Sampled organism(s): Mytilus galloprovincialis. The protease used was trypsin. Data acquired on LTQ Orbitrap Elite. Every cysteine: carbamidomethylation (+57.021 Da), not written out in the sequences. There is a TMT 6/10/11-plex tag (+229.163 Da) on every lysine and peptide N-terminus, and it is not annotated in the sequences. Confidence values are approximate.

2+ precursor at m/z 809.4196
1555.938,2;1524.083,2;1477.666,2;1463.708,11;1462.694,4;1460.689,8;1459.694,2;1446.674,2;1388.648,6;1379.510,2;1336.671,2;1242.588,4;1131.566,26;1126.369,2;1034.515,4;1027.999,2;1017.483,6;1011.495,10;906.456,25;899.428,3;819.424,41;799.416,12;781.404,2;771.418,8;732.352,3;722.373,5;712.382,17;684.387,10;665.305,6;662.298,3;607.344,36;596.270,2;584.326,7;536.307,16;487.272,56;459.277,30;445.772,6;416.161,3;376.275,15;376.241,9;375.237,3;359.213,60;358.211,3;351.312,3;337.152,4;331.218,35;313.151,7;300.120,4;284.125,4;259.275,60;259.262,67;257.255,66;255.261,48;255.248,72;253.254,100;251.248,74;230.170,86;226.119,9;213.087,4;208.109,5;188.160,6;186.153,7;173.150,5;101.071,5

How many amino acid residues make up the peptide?
Length: 10 residues.

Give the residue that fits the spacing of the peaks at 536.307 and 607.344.
They sit 71.037 apart, and that matches alanine (A) (residue mass 71.037).

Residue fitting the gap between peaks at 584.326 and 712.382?
The residue mass of glutamine (Q) is 128.059, which matches the gap of 128.056.

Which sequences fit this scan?
EQPQSPDACK (99%)

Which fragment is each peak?
230.17 is whole tag, 359.21 is b1, 487.27 is b2, 819.42 is y5, 607.34 is y3, 331.22 is a1, 459.28 is a2, 1131.57 is y8, 906.46 is y6, 712.38 is b4, 536.31 is y2, 376.28 is y1, 799.42 is b5, 684.39 is a4, 1011.50 is b7, 771.42 is a5, 313.15 is internal PQS, 584.33 is b3, 1017.48 is y7-NH3, 101.07 is Imm-Q, 722.37 is y4, 300.12 is internal SPD, 1242.59 is y9-NH3, 284.13 is internal PDA, 1034.52 is y7, 596.27 is internal PQSPDA, 781.40 is b5-H2O